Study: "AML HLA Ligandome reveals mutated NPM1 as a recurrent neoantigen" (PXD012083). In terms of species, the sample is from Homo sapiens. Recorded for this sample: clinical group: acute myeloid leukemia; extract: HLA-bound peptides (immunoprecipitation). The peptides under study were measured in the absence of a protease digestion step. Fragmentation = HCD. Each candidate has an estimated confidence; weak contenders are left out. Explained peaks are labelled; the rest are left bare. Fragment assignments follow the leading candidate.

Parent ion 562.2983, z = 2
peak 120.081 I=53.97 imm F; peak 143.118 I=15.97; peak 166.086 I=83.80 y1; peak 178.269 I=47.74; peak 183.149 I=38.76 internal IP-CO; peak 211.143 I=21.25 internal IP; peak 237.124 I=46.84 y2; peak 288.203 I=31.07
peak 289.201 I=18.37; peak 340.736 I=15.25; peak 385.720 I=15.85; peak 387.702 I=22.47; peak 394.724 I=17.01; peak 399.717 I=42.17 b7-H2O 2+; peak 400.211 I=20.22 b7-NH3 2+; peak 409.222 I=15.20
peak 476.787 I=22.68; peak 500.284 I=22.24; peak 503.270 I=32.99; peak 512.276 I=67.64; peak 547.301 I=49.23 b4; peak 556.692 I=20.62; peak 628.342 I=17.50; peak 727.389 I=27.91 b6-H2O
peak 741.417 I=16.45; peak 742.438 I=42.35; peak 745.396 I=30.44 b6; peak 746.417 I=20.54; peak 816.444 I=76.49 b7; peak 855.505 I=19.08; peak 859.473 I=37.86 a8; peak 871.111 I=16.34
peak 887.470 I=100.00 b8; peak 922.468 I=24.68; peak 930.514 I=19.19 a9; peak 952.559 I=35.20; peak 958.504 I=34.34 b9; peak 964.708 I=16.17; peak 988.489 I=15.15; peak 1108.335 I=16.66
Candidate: NRYIPTAAAF (confidence 99%)
Mods: none | Error: -0.1 ppm | Matched intensity: 53% | Order not fixed by the main ion series: N1-I4, P5-T6